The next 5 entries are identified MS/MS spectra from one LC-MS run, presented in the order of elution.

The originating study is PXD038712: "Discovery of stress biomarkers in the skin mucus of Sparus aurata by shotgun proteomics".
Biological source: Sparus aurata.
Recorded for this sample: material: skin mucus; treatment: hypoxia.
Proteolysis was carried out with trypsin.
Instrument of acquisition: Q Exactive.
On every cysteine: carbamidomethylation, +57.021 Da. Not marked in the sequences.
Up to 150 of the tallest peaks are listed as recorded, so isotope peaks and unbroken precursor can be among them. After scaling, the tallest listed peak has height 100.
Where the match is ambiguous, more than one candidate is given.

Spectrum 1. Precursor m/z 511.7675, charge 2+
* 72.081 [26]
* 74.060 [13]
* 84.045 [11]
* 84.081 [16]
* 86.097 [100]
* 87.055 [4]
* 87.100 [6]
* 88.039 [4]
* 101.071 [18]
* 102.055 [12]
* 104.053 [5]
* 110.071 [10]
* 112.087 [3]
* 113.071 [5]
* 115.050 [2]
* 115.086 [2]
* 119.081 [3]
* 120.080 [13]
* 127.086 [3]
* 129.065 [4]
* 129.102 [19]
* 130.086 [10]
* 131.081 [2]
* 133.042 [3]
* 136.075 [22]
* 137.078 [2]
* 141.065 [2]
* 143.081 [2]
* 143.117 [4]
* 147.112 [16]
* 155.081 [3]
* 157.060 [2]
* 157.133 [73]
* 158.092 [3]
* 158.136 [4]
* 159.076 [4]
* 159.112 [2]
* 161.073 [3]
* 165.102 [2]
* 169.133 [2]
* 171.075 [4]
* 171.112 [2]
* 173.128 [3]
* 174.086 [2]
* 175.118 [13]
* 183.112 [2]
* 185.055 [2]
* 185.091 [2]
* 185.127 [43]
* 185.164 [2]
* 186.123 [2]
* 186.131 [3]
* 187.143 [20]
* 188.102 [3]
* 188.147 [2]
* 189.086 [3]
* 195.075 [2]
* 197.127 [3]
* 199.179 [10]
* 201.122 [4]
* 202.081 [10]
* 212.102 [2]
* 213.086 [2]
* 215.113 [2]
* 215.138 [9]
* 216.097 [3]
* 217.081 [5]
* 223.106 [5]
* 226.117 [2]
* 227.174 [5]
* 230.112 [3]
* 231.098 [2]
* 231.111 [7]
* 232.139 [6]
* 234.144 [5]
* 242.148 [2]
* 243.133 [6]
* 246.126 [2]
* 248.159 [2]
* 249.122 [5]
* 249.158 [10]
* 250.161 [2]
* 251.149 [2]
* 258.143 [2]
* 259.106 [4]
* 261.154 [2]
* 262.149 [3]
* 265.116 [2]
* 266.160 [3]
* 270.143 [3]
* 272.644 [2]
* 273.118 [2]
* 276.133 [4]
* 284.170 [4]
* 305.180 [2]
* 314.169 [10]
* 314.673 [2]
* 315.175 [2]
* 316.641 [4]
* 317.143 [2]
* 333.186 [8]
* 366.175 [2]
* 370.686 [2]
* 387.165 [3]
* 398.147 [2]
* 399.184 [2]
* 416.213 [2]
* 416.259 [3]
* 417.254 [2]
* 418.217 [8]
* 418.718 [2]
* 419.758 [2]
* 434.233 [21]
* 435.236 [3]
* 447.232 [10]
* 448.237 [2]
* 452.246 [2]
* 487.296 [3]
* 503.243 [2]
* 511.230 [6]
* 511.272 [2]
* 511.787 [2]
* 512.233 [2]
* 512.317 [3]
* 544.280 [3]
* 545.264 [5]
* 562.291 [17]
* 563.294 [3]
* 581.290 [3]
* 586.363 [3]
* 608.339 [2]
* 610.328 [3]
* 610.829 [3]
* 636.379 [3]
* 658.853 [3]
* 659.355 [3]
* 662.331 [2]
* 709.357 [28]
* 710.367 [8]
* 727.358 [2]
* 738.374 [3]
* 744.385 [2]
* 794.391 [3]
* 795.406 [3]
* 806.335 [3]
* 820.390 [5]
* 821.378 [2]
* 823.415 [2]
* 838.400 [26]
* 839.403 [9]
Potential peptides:
1. ALEFQTTGR (near certain)
Error: +1.2 ppm
Protein: Pentraxin (PTX) domain-containing protein (LOC115566832, A0A671TR26)
Organism: Sparus aurata
Peaks accounted for: immonium T at 74.060, immonium E-H2O at 84.045, immonium L/I at 86.097, immonium L/I 13C at 87.100, immonium Q at 101.071, immonium E at 102.055, immonium R-NH3 at 112.087, immonium F at 120.080, int TG-CO at 131.081, int TG-H2O at 141.065, a2 at 157.133, y1-NH3 at 158.092, a2 13C at 158.136, int TG at 159.076, y1 at 175.118, b2 at 185.127, b2 13C at 186.131, int QT-H2O at 212.102, y2-NH3 at 215.113, int LE-CO at 215.138, int QT at 230.112, y2 at 232.139, int LE at 243.133, y5-H2O²⁺ at 272.644, int FQ at 276.133, b3 at 314.169, y3-H2O at 315.175, y3 at 333.186, y4 at 434.233, y4 13C at 435.236, y5-H2O at 544.280, y5-NH3 at 545.264, y5 at 562.291, y5 13C at 563.294, y6 at 709.357, y6 13C at 710.367, y7-H2O at 820.390, y7-NH3 at 821.378, y7 at 838.400, y7 13C at 839.403

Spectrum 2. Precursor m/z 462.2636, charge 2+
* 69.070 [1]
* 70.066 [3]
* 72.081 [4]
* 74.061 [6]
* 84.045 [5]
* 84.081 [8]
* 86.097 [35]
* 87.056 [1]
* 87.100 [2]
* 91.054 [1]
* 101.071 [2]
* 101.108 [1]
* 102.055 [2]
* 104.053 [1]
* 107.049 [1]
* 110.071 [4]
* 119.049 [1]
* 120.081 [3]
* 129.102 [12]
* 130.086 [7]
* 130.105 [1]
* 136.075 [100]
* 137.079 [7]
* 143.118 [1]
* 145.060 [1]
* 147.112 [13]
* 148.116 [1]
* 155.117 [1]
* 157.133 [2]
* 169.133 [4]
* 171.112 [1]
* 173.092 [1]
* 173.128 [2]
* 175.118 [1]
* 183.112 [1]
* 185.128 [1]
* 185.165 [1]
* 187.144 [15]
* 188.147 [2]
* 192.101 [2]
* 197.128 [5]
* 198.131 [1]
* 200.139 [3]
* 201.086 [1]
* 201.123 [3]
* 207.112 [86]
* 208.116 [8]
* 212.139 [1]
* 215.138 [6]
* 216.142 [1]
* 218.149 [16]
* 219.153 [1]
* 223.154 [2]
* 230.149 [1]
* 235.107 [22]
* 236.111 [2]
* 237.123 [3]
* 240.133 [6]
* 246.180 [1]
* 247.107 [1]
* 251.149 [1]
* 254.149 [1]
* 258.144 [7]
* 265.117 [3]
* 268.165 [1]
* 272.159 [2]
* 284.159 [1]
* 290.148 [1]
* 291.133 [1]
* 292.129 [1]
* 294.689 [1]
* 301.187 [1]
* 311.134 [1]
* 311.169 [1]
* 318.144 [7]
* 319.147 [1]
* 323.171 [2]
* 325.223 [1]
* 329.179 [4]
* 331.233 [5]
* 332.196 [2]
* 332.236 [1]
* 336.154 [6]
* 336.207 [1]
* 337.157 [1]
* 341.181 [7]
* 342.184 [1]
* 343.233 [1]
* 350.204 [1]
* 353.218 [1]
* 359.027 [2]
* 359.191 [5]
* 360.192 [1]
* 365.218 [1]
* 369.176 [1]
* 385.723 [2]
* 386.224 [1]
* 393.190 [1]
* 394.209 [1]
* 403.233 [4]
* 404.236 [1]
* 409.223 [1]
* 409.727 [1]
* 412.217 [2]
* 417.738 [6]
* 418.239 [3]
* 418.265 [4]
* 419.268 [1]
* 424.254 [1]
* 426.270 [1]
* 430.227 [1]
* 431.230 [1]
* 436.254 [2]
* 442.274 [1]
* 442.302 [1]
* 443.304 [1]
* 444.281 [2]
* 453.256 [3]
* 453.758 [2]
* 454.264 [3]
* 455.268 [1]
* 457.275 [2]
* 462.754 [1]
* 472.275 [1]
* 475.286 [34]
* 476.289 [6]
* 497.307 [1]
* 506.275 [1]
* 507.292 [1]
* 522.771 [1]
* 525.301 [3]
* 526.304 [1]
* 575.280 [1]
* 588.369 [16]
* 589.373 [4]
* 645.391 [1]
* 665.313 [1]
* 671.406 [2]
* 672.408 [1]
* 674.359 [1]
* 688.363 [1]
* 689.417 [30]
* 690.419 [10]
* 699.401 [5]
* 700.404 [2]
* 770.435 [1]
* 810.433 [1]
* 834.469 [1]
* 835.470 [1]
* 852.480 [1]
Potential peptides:
1. AYTIGSIAK (near certain)
Error: +0.3 ppm
Protein: Scinderin like b (scinlb, A0A671XT38)
Organism: Sparus aurata
Peaks accounted for: immonium T at 74.061, immonium K-NH3 at 84.081, immonium L/I at 86.097, immonium L/I 13C at 87.100, immonium K at 101.108, y1-H2O at 129.102, y1-NH3 at 130.086, y1-H2O 13C at 130.105, immonium Y at 136.075, immonium Y 13C at 137.079, int IG-CO at 143.118, int GS at 145.060, y1 at 147.112, y1 13C at 148.116, int IA-CO at 157.133, int IG at 171.112, int IA at 185.128, int TI-CO at 187.144, int TI-CO 13C at 188.147, int TI-H2O at 197.128, int TI-H2O 13C at 198.131, y2-H2O at 200.139, y2-NH3 at 201.123, a2 at 207.112, a2 13C at 208.116, int TI at 215.138, int TI 13C at 216.142, y2 at 218.149, y2 13C at 219.153, b2 at 235.107, b2 13C at 236.111, int YT-CO at 237.123, int IGS-H2O at 240.133, int YT-H2O at 247.107, int TIG-H2O at 254.149, int IGS at 258.144, int YT at 265.117, int TIG at 272.159, y6²⁺ at 294.689, b3-H2O at 318.144, b3-H2O 13C at 319.147, int GSIA at 329.179, y3 at 331.233, y3 13C at 332.236, b3 at 336.154, y7-H2O²⁺ at 336.207, b3 13C at 337.157, int TIGS at 359.191, int TIGS 13C at 360.192, y8-H2O²⁺ at 417.738, y8-H2O²⁺ 13C at 418.239, y4 at 418.265, y4 13C at 419.268, p-H2O²⁺ at 453.256, p-H2O²⁺ 13C at 453.758, y5-H2O at 457.275, y5 at 475.286, y5 13C at 476.289, b6-H2O at 575.280, y6 at 588.369, y6 13C at 589.373, y7-H2O at 671.406, y7-H2O 13C at 672.408, b7-H2O at 688.363, y7 at 689.417, y7 13C at 690.419, y8-H2O at 834.469, y8-H2O 13C at 835.470, y8 at 852.480

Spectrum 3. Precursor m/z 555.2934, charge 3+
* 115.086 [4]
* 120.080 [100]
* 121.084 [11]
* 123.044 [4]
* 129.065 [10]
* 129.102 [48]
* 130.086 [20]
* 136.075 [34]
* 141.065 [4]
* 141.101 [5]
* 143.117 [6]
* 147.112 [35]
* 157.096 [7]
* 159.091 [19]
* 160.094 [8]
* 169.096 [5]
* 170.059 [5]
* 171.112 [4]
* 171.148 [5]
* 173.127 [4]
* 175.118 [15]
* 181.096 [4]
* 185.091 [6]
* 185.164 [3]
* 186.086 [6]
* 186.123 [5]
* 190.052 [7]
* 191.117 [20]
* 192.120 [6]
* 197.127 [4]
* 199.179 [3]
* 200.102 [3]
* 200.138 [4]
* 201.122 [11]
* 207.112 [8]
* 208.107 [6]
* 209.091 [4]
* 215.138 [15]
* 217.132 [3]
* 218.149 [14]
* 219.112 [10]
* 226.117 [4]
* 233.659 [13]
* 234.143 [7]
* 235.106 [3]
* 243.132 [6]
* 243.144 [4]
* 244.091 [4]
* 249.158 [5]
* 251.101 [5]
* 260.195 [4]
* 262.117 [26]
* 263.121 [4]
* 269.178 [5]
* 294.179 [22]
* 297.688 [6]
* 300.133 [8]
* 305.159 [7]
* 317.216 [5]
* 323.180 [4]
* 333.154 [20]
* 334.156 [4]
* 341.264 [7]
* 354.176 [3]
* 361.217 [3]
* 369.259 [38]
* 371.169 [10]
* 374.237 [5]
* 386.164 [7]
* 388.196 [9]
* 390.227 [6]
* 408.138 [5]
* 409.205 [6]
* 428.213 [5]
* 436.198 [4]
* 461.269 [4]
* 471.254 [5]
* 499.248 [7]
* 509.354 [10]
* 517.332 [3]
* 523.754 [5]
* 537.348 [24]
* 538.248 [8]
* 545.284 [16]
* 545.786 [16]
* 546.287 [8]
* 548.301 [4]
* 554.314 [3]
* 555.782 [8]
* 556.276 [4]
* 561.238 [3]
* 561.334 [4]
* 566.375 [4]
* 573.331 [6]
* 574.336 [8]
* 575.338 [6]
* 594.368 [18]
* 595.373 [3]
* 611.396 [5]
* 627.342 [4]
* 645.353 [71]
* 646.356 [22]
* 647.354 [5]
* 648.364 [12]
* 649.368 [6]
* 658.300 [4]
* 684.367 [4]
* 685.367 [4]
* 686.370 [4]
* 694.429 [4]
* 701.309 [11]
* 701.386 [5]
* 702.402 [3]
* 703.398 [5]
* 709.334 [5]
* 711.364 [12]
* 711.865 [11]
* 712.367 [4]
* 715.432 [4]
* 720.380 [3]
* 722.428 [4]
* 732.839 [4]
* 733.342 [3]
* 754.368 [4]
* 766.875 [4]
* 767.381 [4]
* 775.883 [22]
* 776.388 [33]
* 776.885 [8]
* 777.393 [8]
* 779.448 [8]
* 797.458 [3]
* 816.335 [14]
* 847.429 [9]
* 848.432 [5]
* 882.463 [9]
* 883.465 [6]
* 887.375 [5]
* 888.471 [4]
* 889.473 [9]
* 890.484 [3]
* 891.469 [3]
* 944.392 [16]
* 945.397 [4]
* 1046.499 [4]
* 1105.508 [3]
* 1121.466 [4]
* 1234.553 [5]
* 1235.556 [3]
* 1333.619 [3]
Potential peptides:
1. IEERPETYESLVAK (very likely)
Error: +7.1 ppm
Protein: Solute carrier family 4 member 1 adaptor protein (slc4a1ap, A0A671XXQ1)
Organism: Sparus aurata
Peaks accounted for: y1-H2O at 129.102, y1-NH3 at 130.086, immonium Y at 136.075, y1 at 147.112, y2-H2O at 200.138, y2-NH3 at 201.122, a2 at 215.138, y2 at 218.149, b2 at 243.132, y3 at 317.216, b7²⁺ at 428.213, y5 at 517.332, y12²⁺ at 711.364, y12²⁺ 13C at 711.865, y12²⁺ 13C2 at 712.367, b6 at 754.368, y13-H2O²⁺ at 766.875, y13-H2O²⁺ 13C at 767.381, y13²⁺ at 775.883, y13²⁺ 13C at 776.388, y13²⁺ 13C2 at 776.885, y13²⁺ 13C3 at 777.393, b10 at 1234.553, b10 13C at 1235.556

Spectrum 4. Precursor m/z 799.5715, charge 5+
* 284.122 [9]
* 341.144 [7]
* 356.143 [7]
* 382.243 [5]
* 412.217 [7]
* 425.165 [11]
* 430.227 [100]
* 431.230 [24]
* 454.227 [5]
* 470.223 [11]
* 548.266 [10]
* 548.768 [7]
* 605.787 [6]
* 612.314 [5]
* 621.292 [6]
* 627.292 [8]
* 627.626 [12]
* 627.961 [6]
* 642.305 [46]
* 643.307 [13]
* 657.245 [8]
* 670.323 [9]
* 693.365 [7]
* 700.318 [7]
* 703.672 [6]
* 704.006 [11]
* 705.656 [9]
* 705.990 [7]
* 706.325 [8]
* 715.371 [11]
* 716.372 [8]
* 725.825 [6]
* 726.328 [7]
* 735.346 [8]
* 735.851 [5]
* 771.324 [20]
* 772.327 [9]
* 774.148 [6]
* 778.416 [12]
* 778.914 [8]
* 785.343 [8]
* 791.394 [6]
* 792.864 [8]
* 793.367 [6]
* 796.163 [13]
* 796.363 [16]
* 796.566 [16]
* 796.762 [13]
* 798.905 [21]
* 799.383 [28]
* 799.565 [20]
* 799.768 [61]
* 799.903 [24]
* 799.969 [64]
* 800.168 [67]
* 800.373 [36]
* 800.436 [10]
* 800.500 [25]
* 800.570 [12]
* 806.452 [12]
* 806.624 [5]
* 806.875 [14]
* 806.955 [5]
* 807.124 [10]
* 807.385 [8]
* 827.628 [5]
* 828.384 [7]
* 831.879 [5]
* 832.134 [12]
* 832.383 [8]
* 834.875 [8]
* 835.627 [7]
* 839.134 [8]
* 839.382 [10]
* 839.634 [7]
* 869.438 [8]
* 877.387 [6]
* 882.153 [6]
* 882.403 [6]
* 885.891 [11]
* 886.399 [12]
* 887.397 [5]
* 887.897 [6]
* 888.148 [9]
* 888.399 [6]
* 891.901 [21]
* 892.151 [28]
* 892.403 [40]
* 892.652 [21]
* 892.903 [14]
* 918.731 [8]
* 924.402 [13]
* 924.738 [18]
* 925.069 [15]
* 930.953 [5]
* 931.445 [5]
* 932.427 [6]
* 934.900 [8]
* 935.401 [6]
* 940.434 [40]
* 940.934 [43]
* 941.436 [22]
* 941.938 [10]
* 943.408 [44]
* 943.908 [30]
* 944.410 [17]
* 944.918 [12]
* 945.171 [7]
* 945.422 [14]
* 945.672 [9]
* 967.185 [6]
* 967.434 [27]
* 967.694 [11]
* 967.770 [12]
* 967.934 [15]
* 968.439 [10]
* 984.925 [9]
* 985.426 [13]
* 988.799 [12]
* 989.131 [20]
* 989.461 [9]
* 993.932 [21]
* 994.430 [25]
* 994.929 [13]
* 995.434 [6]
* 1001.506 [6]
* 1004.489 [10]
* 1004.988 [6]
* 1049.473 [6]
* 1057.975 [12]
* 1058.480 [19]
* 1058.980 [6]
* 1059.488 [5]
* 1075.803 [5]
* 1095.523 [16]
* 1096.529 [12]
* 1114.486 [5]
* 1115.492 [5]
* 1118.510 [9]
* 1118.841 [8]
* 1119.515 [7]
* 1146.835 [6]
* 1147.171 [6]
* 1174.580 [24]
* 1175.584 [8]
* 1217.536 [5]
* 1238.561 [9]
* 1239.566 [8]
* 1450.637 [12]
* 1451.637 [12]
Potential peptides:
1. KPEDWDDRAKIDDADDTKPEEWDKPENIPDPDAK (near certain)
Error: +0.6 ppm
Peaks accounted for: int PDA at 284.122, int PEN at 341.144, int PEE at 356.143, y4-H2O at 412.217, int PDPD at 425.165, y4 at 430.227, y4 13C at 431.230, int PENI at 454.227, b4 at 470.223, y10²⁺ at 548.266, y10²⁺ 13C at 548.768, y11²⁺ at 612.314, b10²⁺ at 621.292, y16³⁺ at 627.292, y16³⁺ 13C at 627.626, y16³⁺ 13C2 at 627.961, y6 at 642.305, y6 13C at 643.307, int PEEWD at 657.245, y18³⁺ at 703.672, y18³⁺ 13C at 704.006, b18³⁺ at 705.656, b18³⁺ 13C at 705.990, b18³⁺ 13C2 at 706.325, b12²⁺ at 735.346, b12²⁺ 13C at 735.851, b6 at 771.324, b6 13C at 772.327, int PEEWDK at 785.343, b13²⁺ at 792.864, b13²⁺ 13C at 793.367, p-NH3⁵⁺ at 796.163, p-NH3⁵⁺ 13C at 796.363, p-NH3⁵⁺ 13C2 at 796.566, p-NH3⁵⁺ 13C3 at 796.762, p⁵⁺ at 799.565, p⁵⁺ 13C at 799.768, p⁵⁺ 13C2 at 799.969, p⁵⁺ 13C3 at 800.168, b14²⁺ at 828.384, y8 at 869.438, b15-NH3²⁺ at 877.387, b15²⁺ at 885.891, b15²⁺ 13C at 886.399, y15²⁺ at 891.901, y15²⁺ 13C at 892.403, y15²⁺ 13C2 at 892.903, b23³⁺ at 924.402, b23³⁺ 13C at 924.738, b23³⁺ 13C2 at 925.069, b16-NH3²⁺ at 934.900, b16-NH3²⁺ 13C at 935.401, y16²⁺ at 940.434, y16²⁺ 13C at 940.934, y16²⁺ 13C2 at 941.436, y16²⁺ 13C3 at 941.938, b16²⁺ at 943.408, b16²⁺ 13C at 943.908, b16²⁺ 13C2 at 944.410, b16²⁺ 13C3 at 944.918, b17-H2O²⁺ at 984.925, b17-NH3²⁺ at 985.426, b17²⁺ at 993.932, b17²⁺ 13C at 994.430, b17²⁺ 13C2 at 994.929, b17²⁺ 13C3 at 995.434, y17²⁺ at 1004.489, y17²⁺ 13C at 1004.988, b18²⁺ at 1057.975, b18²⁺ 13C at 1058.480, b18²⁺ 13C2 at 1058.980, b18²⁺ 13C3 at 1059.488, y10 at 1095.523, y10 13C at 1096.529

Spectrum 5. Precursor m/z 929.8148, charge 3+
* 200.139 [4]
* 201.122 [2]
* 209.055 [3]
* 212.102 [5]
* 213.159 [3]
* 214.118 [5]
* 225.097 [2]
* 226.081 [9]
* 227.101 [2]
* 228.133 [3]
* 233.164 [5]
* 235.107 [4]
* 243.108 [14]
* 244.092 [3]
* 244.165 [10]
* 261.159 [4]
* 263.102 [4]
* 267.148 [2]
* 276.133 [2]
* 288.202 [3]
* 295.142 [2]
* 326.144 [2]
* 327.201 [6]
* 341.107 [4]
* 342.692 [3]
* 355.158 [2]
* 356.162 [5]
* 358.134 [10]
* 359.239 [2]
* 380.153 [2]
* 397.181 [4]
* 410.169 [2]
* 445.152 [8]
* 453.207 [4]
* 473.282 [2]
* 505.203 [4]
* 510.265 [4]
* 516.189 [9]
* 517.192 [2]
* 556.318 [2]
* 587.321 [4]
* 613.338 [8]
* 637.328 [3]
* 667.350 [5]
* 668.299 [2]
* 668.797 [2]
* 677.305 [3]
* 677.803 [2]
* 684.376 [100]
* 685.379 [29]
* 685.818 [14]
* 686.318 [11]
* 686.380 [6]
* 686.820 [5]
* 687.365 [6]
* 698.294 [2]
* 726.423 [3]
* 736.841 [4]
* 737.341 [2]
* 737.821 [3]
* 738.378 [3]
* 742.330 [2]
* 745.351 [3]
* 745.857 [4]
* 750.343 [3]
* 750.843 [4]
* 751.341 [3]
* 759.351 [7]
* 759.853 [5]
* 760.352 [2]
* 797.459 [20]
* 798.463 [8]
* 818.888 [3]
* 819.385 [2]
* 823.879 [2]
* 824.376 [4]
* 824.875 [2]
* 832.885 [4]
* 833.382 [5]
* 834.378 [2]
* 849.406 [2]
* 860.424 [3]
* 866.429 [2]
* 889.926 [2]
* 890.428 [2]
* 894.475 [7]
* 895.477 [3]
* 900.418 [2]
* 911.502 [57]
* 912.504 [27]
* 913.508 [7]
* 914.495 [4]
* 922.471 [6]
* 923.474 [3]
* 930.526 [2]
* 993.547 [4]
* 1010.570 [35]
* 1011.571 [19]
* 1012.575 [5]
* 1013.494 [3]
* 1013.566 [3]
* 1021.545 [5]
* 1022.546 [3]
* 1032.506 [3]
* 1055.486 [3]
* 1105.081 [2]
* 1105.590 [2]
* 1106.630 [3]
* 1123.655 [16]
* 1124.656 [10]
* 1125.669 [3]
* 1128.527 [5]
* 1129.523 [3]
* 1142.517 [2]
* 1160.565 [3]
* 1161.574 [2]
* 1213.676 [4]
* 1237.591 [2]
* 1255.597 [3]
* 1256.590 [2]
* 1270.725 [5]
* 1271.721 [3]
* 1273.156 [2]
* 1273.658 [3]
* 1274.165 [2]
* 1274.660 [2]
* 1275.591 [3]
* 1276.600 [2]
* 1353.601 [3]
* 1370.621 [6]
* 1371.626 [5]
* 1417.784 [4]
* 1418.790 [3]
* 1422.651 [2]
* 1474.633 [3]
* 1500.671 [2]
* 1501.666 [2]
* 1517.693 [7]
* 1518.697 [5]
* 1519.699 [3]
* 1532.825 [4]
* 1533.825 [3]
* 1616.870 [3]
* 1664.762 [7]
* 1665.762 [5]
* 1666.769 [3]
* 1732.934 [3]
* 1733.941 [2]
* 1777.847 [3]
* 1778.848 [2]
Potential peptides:
1. NQDFQTALHSLDFFLVNLPNNAIR (near certain)
Error: +3.1 ppm
Protein: Envoplakin-like (LOC115575925, A0A671TZM8)
Organism: Sparus aurata
Peaks accounted for: int NL-CO at 200.139, int SL at 201.122, int PN at 212.102, int LV at 213.159, int VN at 214.118, b2-H2O at 225.097, b2-NH3 at 226.081, int NL at 228.133, int FL-CO at 233.164, int DF-CO at 235.107, b2 at 243.108, int QD at 244.092, int FL at 261.159, int DF at 263.102, int FF-CO at 267.148, int FQ at 276.133, y2 at 288.202, int FF at 295.142, int PNN at 326.144, int LVN at 327.201, b3-NH3 at 341.107, y6²⁺ at 342.692, b3 at 358.134, y3 at 359.239, int PNNA at 397.181, int DFF at 410.169, int HSLD at 453.207, y4 at 473.282, b4 at 505.203, int PNNAI at 510.265, y5 at 587.321, y6-NH3 at 667.350, b12-NH3²⁺ at 677.305, b12-NH3²⁺ 13C at 677.803, y6 at 684.376, y6 13C at 685.379, b12²⁺ at 685.818, b12²⁺ 13C at 686.318, y6 13C2 at 686.380, b12²⁺ 13C2 at 686.820, b13-H2O²⁺ at 750.343, b13-NH3²⁺ at 750.843, b13-NH3²⁺ 13C at 751.341, b13²⁺ at 759.351, b13²⁺ 13C at 759.853, b13²⁺ 13C2 at 760.352, y7 at 797.459, y7 13C at 798.463, b14-H2O²⁺ at 823.879, b14-NH3²⁺ at 824.376, b14-NH3²⁺ 13C at 824.875, b14²⁺ at 832.885, b14²⁺ 13C at 833.382, y8-NH3 at 894.475, y8-NH3 13C at 895.477, b8-H2O at 900.418, y8 at 911.502, y8 13C at 912.504, y8 13C2 at 913.508, y9-NH3 at 993.547, y9 at 1010.570, y9 13C at 1011.571, y9 13C2 at 1012.575, b9 at 1055.486, y10-NH3 at 1106.630, y10 at 1123.655, y10 13C at 1124.656, y10 13C2 at 1125.669, b10 at 1142.517, b11-H2O at 1237.591, b11 at 1255.597, b11 13C at 1256.590, y11 at 1270.725, y11 13C at 1271.721, y22²⁺ at 1273.156, y22²⁺ 13C at 1273.658, y22²⁺ 13C2 at 1274.165, y22²⁺ 13C3 at 1274.660, b12-NH3 at 1353.601, b12 at 1370.621, b12 13C at 1371.626, y12 at 1417.784, y12 13C at 1418.790, b13-NH3 at 1500.671, b13-NH3 13C at 1501.666, b13 at 1517.693, b13 13C at 1518.697, b13 13C2 at 1519.699, y13 at 1532.825, y13 13C at 1533.825, b14 at 1664.762, b14 13C at 1665.762, b14 13C2 at 1666.769, y15 at 1732.934, y15 13C at 1733.941, b15 at 1777.847, b15 13C at 1778.848